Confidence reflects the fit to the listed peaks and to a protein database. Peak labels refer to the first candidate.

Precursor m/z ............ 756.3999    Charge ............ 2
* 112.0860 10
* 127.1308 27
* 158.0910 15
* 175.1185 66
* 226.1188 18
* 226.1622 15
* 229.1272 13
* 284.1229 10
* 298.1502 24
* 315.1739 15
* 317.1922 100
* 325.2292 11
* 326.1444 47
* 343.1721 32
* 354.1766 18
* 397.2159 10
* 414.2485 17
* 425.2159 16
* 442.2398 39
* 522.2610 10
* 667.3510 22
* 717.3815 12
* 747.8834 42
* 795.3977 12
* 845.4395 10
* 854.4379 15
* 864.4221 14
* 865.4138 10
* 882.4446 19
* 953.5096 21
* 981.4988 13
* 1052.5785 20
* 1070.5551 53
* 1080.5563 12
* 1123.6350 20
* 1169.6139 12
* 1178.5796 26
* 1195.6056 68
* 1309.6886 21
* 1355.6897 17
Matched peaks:
175.1185 → y1 +R
317.1922 → y3 +AA
717.3815 → y7
845.4395 → y8 +Q
1070.5551 → y10 +PQ
1169.6139 → y11 +V
1355.6897 → y13 +GE
343.1721 → b3 +RGE
442.2398 → b4 +V
667.3510 → b6 +PQ
882.4446 → b8 +QS
981.4988 → b9 +V
1195.6056 → b11 +VD
158.0910 → y1-NH3
229.1272 → y2-NH3
326.1444 → b3-NH3
425.2159 → b4-NH3
522.2610 → b5-NH3
864.4221 → b8-H2O
865.4138 → b8-NH3
1178.5796 → b11-NH3
315.1739 → a3
953.5096 → a9
747.8834 → precursor-NH3++
226.1188 → internal-PQ
354.1766 → internal-PQQ
112.0860 → immonium R-NH3
Assignment: RGEVPQQSVVDAAR (near certain, 99%)
PTMs: none
Elemental formula: C62H106N22O22
Monoisotopic mass: 1510.7852 Da
Intensity explained: 78%
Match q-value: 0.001
Source protein: Pyruvate dehydrogenase E1 component (aceE, A0AA45LD23)
Protein positions: 886-899
Organism: Actinosynnema pretiosum
Residues whose order the peaks leave open: G2-E3, P5-Q6, V10-D11

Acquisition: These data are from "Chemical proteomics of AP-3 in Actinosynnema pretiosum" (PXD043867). Source species: Actinosynnema pretiosum. The study asks which proteins of the ansamitocin P-3 (AP-3) producer Actinosynnema pretiosum bind its own product. Cell lysates were photo-crosslinked with an AP-3-derived diazirine-alkyne probe (QG-YNE) or a control probe lacking AP-3 (dead-YNE), enriched on streptavidin, and compared by TMT 2-plex in three assays with different UV exposure times. Recorded for this sample: strain: ATCC 31280; material: mycelium cell lysate; genotype: wild type; extract: photoaffinity probe pull-down, streptavidin enrichment; tmt mix: dead-YNE control probe (126) and QG-YNE AP-3 probe (127). Cleaved with trypsin. Fragmentation: HCD; instrument: Orbitrap Fusion Lumos.